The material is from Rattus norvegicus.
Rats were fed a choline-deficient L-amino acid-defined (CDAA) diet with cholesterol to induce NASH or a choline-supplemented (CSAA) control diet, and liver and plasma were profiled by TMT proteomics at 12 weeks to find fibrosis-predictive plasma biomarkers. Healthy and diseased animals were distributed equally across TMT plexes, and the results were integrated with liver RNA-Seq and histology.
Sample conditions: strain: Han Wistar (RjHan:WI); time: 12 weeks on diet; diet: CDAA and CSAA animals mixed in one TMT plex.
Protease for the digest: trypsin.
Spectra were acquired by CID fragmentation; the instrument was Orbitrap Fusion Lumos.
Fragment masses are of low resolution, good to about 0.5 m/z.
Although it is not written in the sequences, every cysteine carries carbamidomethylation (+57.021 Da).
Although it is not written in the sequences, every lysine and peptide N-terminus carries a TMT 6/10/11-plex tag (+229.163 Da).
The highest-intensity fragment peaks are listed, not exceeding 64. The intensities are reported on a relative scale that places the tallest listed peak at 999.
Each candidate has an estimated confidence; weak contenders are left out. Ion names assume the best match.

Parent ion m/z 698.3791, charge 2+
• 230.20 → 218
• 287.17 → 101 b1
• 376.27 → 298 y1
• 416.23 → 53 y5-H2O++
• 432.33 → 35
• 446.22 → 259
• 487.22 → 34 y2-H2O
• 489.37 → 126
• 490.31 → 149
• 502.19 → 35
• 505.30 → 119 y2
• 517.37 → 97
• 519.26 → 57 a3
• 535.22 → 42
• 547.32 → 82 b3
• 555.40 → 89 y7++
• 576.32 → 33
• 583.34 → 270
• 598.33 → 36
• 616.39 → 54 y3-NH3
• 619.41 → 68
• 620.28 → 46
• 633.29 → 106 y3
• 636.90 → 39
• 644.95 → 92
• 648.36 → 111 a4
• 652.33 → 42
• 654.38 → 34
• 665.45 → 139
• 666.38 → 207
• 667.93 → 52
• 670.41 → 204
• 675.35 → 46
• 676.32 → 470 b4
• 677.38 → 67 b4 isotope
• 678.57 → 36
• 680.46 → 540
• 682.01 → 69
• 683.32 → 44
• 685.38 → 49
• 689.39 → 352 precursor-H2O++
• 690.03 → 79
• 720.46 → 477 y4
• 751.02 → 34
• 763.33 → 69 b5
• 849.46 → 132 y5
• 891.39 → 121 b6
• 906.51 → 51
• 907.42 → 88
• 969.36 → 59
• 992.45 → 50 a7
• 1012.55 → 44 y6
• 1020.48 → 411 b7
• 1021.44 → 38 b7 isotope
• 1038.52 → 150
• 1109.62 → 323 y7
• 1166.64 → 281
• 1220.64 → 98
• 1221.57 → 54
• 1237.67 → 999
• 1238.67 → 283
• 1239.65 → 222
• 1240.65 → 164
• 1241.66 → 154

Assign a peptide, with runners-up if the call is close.
GPYESQEK
Probability: 0.99

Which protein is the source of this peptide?
Dimethylglycine dehydrogenase, mitochondrial (Dmgdh, Q63342), residues 303 to 310.